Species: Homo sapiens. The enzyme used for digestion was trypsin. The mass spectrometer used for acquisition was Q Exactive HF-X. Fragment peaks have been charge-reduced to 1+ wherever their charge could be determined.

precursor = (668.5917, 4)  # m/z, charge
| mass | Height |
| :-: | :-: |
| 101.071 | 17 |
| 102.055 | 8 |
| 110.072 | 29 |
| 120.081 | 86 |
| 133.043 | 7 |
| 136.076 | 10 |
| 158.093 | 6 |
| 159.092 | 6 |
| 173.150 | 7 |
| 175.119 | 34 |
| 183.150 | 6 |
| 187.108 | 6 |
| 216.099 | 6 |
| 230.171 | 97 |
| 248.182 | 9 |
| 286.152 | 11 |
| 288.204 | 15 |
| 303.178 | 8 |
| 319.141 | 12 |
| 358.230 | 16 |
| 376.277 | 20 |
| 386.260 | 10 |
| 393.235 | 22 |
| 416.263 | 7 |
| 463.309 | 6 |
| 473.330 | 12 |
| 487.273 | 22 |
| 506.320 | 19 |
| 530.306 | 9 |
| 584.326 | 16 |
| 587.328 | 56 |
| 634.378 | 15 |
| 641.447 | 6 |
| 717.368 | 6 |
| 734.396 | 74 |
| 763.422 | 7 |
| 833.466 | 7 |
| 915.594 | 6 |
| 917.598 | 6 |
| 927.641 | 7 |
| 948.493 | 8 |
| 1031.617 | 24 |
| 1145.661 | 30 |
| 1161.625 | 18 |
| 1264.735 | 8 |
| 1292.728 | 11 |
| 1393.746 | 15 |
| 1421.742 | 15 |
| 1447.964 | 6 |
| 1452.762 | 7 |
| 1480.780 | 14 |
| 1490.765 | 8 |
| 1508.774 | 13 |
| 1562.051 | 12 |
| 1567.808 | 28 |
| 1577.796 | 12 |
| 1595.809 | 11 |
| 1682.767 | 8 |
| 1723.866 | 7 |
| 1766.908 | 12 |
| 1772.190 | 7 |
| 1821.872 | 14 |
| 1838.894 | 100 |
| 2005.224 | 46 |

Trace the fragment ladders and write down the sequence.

The precursor m/z of 668.5917 at charge 4+ translates to a neutral mass of 2670.338 Da.

y series, read from the C-terminus, beginning at water plus a proton (19.018):
y1 175.119: +156.101 = R
y2 303.178: +128.059 = Q
y3 416.263: +113.085 = L/I
y4 530.306: +114.043 = N
y5 587.328: +57.022 = G
y6 734.396: +147.068 = F
y7 833.466: +99.070 = V
y8 948.493: +115.027 = D
What is left from the last y ion to MH+: 1722.85 = a gap, not read here

The b series is read from the N-terminus and starts from a proton (1.007):
b1 393.235: +392.228 = Y with the terminal +229.16
b2 506.320: +113.085 = L/I
b3 634.378: +128.058 = Q
b4 763.422: +129.044 = E
b 1161.625: +398.203 = a gap, not read here
b 1421.742: +260.117 = a gap, perhaps L/I + M(+15.99), or P + Y
b 1508.774: +87.032 = S
b 1595.809: +87.035 = S
b 1723.866: +128.057 = Q
b 1838.894: +115.028 = D

So far the sequence reads [+229.1629]-YLQE{398.203}{260.117}SSQDVFGNLQR, with masses in place of the unread parts. Read L as L or I.

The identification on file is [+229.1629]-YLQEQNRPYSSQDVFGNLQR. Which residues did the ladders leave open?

398.203: QNR, 398.203 by calculation
260.117: PY, 260.116 by calculation
Calculated mass 2670.335 Da; observed 2670.338 Da.

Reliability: near certain
Assigned peaks: y1 = 175.119, y2 = 303.178, y3 = 416.263, y4 = 530.306, y5 = 587.328, y6 = 734.396, y7 = 833.466, y8 = 948.493, b1 = 393.235, b2 = 506.320, b3 = 634.378, b4 = 763.422, b7 = 1161.625, b9 = 1421.742, b10 = 1508.774, b11 = 1595.809, b12 = 1723.866, b13 = 1838.894, y1-NH3 = 158.093, y2-NH3 = 286.152, y6-NH3 = 717.368, b10-H2O = 1490.765, b11-H2O = 1577.796, b13-NH3 = 1821.872, a9 = 1393.746, a10 = 1480.780, a11 = 1567.808, int SQ = 216.099, int FGN = 319.141, imm(Q) = 101.071, imm(E) = 102.055, imm(F) = 120.081, imm(Y) = 136.076, tag ion = 230.171